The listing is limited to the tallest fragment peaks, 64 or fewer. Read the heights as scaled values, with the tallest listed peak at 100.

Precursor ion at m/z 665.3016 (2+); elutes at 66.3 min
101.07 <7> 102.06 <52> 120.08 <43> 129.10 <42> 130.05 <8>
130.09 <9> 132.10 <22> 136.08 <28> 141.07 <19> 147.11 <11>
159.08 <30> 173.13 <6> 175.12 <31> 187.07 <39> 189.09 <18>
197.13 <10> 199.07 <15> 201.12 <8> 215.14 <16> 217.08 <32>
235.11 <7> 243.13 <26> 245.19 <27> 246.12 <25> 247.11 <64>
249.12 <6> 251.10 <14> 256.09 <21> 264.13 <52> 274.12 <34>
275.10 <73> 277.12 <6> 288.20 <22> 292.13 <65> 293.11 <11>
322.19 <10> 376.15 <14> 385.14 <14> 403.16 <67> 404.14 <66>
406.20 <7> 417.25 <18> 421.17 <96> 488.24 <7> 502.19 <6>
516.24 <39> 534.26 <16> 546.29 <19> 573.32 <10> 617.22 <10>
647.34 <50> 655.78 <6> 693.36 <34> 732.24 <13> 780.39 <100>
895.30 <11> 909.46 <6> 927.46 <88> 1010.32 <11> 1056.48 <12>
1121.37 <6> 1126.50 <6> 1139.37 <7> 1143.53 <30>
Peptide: GESEFSFEELR
Confidence: almost certain, 99%
Formula: C58H84N14O22
Calculated mass: 1328.5885 Da
Matched intensity: 33%
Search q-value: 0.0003
Observed mass: 1328.589 Da
Order not fixed by the main ion series: G1-E2, S3-E4
Peak identities: 102.06: immonium E, 120.08: immonium F, 159.08: a2, 175.12: y1, 187.07: b2, 256.09: b3-H2O, 288.20: y2, 385.14: b4-H2O, 417.25: y3, 546.29: y4, 693.36: y5, 780.39: y6, 927.46: y7, 1126.50: y9-NH3, 1143.53: y9

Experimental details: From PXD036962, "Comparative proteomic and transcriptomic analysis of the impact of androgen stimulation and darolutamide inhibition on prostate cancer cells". Organism: Homo sapiens. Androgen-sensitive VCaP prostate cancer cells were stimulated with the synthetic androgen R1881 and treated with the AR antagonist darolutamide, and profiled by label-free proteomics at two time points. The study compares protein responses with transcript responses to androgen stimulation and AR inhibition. Conditions of this sample: strain: VCaP; material: prostate cancer cell line. Protein digestion was performed with trypsin. Data were collected with HCD fragmentation on Q Exactive Plus.